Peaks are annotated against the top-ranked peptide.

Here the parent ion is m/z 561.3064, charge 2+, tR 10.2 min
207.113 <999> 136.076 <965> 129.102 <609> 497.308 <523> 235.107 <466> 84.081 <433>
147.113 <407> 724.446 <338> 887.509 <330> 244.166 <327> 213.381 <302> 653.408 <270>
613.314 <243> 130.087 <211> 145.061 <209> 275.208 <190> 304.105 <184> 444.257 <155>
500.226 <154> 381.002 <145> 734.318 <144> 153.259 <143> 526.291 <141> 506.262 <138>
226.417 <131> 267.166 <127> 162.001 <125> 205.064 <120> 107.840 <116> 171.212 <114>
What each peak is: 147.11 -> y(1) +K; 275.21 -> y(2) +K; 653.41 -> y(5) +HQI; 724.45 -> y(6) +A; 887.51 -> y(7) +Y; 444.26 -> y(7) 2+; 235.11 -> b(2) +AY; 734.32 -> b(6); 129.10 -> y(1)-H2O; 130.09 -> y(1)-NH3; 207.11 -> a(2); 500.23 -> internal-YAHQ; 84.08 -> imm(K-NH3); 136.08 -> imm(Y)
Suggested sequence: AYYAHQIKK
Est. probability: 99%
Mods: none | Mass error: -4.2 ppm | Share of listed intensity explained: 65% | Bonds covered: 6 of 8 | Neutral mass: 1120.598 Da | Order not shown by the fragments: A1-Y2, H5-Q6

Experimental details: Organism of origin: Maribacter sp. MAR_2009_72. The proteins underwent trypsin digestion. MS2 spectra: HCD, acquired on Q Exactive HF.